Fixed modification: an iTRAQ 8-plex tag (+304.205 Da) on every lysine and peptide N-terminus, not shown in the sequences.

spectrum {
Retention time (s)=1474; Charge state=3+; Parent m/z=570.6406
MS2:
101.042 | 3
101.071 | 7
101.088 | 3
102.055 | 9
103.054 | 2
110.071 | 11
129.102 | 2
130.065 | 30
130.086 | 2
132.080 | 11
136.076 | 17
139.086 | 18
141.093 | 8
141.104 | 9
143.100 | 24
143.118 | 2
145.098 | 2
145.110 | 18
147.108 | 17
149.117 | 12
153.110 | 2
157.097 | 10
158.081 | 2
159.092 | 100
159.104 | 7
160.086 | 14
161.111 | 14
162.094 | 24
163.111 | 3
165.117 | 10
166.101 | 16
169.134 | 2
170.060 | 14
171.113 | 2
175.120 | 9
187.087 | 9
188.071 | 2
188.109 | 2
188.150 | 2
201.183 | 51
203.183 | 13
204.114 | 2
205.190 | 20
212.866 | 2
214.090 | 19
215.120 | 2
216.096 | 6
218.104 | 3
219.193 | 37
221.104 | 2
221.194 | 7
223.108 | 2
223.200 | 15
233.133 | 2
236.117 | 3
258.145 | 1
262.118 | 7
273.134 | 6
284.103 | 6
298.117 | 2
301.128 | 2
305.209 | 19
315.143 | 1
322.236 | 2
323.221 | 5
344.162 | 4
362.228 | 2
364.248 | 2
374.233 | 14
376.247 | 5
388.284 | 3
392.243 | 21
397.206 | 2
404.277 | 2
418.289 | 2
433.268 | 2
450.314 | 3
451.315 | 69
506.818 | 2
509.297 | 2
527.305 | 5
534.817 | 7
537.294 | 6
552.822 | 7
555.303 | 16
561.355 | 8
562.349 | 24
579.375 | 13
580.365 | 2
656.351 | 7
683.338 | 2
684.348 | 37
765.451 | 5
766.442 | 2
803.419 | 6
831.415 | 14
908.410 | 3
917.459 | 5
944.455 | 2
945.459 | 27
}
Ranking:
1. SYEFNWQK [99%]
Calculated mass: 1708.9034 Da | Matched intensity: 40% | Backbone bonds with an ion: 7 of 7 | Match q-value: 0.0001 | Order not shown by the fragments: none
Fragment ions: 451.315 is y1, 579.375 is y2, 765.451 is y3, 392.243 is b1, 555.303 is b2, 684.348 is b3, 831.415 is b4, 945.459 is b5, 562.349 is y2-NH3, 537.294 is b2-H2O, 364.248 is a1, 527.305 is a2, 656.351 is a3, 803.419 is a4, 917.459 is a5, 101.071 is Q immonium, 102.055 is E immonium, 136.076 is Y immonium, 159.092 is W immonium, 305.209 is intact tag

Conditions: The sample comes from Acanthochromis polyacanthus. The sample: material: whole brain; time: juvenile, 5 weeks old; extract: protein, tryptic peptides, SCX fractionated; mixed channels: control and elevated CO2 (short-term, long-term, inter-generational) for sensitive and tolerant parental phenotypes. enzyme=trypsin. Spectra were acquired on Q Exactive HF.